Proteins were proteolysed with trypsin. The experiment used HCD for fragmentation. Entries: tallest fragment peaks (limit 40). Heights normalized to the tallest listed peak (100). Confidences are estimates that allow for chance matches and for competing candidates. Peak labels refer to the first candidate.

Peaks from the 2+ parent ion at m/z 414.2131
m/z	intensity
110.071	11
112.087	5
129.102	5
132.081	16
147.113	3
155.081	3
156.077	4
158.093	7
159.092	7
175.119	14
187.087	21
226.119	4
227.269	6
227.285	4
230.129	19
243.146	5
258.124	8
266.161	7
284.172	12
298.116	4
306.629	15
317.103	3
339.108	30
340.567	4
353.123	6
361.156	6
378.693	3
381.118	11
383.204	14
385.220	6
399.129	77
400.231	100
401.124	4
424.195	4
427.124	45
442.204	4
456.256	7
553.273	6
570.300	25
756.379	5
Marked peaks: 147.113 y1 +K, 284.172 y2 +H, 385.220 y3 +T, 456.256 y4 +A, 570.300 y5 +N, 756.379 y6 +W, 378.693 y6 2+, 258.124 b2 +AW, 129.102 y1-H2O, 266.161 y2-H2O, 553.273 y5-NH3, 230.129 a2, 424.195 internal NATH, 110.071 immonium H, 159.092 immonium W
Candidates, best first:
1. AWNATHK - 0.99
Mods: none
Molecular formula: C37H54N12O10
Error: +3.7 ppm
Explained intensity: 24%
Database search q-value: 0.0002
Observed mass: 826.412 Da
Cleavage: one end was not made by the enzyme